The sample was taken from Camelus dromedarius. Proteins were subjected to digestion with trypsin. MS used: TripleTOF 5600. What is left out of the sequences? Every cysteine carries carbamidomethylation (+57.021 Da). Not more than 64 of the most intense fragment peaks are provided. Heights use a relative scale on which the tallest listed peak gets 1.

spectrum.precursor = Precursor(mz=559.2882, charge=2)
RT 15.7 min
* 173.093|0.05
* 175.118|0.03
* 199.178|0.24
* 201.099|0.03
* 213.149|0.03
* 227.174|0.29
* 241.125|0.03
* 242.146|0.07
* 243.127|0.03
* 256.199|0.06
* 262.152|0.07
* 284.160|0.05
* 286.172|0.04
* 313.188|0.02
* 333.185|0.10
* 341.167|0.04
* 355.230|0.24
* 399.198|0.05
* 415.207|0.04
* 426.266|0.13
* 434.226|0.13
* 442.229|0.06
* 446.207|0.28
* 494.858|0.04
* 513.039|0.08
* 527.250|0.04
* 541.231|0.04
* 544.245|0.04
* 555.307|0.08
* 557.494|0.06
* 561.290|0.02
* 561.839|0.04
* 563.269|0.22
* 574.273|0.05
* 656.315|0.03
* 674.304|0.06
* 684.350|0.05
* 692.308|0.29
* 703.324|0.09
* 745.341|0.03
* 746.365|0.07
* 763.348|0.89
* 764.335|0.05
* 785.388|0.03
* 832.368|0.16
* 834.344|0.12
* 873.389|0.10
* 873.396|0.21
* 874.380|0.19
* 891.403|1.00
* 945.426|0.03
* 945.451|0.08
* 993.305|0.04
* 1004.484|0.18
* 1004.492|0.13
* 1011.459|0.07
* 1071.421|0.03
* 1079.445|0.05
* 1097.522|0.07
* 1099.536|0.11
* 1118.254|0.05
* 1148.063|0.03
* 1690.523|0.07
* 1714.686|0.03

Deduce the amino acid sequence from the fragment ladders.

The precursor is at m/z 559.2882, its charge is 2+, and its neutral mass is 1116.562 Da.

y series, C-terminal residue first, counted from water plus a proton (19.018):
y1 175.118: +156.100 = R
y2 262.152: +87.034 = S
y3 333.185: +71.033 = A
y4 434.226: +101.041 = T
y5 563.269: +129.043 = E
y6 692.308: +129.039 = E
y7 763.348: +71.040 = A
y8 891.403: +128.055 = Q
y9 1004.492: +113.089 = L/I
MH+ exceeds the last y ion by 113.08, corresponding to L/I

b series, reading in from the N-terminus, initial value a proton (1.007):
b2 227.174: +226.167 = a gap consistent with L/I + L/I
b3 355.230: +128.056 = Q
b4 426.266: +71.036 = A
b5 555.307: +129.041 = E
b6 684.350: +129.043 = E
b7 785.388: +101.038 = T
From the last b ion to the whole peptide (MH+, less water): 314.17 = possibly K + W (order not shown)

The peptide ILQAEETASR is the match, with a theoretical mass of 1116.578 Da. Telling L from I takes more than these masses.

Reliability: very high, 99%
Fragment matches: {"internal-TA": 173.093, "y1+": 175.118, "a2+": 199.178, "b2+": 227.174, "internal-LQ": 242.146, "y2+": 262.152, "internal-LQA": 313.188, "y3+": 333.185, "b3+": 355.230, "b4+": 426.266, "y4+": 434.226, "internal-LQAE": 442.229, "y8++": 446.207, "b5+": 555.307, "y5+": 563.269, "y6-H2O+": 674.304, "b6+": 684.350, "y6+": 692.308, "y7-H2O+": 745.341, "y7+": 763.348, "b7+": 785.388, "y8-H2O+": 873.396, "y8-NH3+": 874.380, "y8+": 891.403, "y9+": 1004.492}